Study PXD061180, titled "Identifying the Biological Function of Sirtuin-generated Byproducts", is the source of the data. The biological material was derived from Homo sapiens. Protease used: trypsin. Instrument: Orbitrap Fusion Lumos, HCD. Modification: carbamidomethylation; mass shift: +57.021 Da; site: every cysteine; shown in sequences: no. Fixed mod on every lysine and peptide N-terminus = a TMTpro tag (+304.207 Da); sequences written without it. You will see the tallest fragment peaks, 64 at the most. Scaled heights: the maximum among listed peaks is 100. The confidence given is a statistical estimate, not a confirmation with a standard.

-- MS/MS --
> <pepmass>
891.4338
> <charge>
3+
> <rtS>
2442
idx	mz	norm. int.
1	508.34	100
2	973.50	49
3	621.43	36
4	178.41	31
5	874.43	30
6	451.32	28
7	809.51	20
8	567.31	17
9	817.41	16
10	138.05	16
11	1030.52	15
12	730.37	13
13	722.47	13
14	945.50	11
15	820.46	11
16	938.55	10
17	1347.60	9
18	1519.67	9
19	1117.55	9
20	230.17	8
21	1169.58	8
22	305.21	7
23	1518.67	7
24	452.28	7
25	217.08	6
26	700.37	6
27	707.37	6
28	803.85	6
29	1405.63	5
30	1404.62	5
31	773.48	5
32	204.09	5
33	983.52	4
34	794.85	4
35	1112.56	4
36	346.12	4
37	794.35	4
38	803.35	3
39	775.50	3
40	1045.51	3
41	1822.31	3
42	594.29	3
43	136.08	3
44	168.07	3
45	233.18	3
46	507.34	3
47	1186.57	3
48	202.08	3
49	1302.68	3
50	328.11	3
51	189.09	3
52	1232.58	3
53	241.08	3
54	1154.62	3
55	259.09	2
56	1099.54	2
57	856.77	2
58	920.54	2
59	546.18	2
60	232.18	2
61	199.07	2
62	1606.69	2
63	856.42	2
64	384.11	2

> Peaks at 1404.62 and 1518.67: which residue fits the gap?
Delta = 114.05; match: asparagine (N) (residue mass 114.04).

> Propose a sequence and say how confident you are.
{"FDYSGVGSS[Formyl]DGNSEESTLGK": "probable, 90%"}

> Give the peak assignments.
y2 (508.34), b6 (973.50), y3 (621.43), b5 (874.43), y1 (451.32), y5 (809.51), b2 (567.31), b4 (817.41), b7 (1030.52), b3 (730.37), y4 (722.47), a6 (945.50), y6 (938.55), b10 (1347.60), b12 isotope (1519.67), b8 (1117.55), intact tag (305.21), b12 (1518.67), b1 (452.28), SE internal (217.08), b11 isotope (1405.63), b11 (1404.62), SEE internal (346.12), imm(Y) (136.08), NS internal (202.08), SEE-H2O internal (328.11), ST internal (189.09), b9 (1232.58), EE-H2O internal (241.08), y8 (1154.62), EE internal (259.09), b8-H2O (1099.54), y6-H2O (920.54), SE-H2O internal (199.07), b5-H2O (856.42)

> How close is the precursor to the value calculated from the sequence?
Theoretical m/z = 891.4322, thus error = +1.8 ppm.